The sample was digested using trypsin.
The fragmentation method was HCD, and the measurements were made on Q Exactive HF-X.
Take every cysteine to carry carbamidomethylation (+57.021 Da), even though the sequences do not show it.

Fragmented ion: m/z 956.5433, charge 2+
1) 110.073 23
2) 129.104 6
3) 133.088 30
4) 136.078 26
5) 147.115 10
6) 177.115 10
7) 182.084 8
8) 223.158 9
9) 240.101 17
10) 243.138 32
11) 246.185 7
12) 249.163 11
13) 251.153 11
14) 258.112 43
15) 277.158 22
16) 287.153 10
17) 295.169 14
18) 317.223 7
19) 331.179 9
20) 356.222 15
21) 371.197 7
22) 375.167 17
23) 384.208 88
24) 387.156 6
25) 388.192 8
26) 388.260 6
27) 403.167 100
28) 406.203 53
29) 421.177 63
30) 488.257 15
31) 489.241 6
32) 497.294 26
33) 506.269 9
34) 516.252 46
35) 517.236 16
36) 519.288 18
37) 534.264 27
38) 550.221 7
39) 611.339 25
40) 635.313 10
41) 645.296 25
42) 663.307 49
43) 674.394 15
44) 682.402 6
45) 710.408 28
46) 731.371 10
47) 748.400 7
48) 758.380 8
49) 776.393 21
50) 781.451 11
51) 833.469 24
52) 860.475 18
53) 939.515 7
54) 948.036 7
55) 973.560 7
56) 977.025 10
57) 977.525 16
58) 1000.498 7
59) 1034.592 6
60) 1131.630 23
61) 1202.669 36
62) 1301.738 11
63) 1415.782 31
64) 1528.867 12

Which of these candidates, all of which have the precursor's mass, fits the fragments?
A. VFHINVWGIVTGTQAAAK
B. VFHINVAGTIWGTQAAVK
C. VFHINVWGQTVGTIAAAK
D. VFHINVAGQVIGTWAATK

Choice B, VFHINVAGTIWGTQAAVK. b and y ion matches: 10 for A, 19 for B, 10 for C and 12 for D.

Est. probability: 99%
Peak labels: 110.073 = H immonium, 129.104 = y_1-18, 147.115 = y_1, 246.185 = y_2, 317.223 = y_3, 384.208 = b_3, 388.260 = y_4, 497.294 = b_4, 611.339 = b_5, 674.394 = y_7, 710.408 = b_6, 781.451 = b_7, 833.469 = y_16^2+, 860.475 = y_8, 939.515 = b_9, 973.560 = y_9, 1034.592 = b_10-18, 1131.630 = y_11, 1202.669 = y_12, 1301.738 = y_13, 1415.782 = y_14, 1528.867 = y_15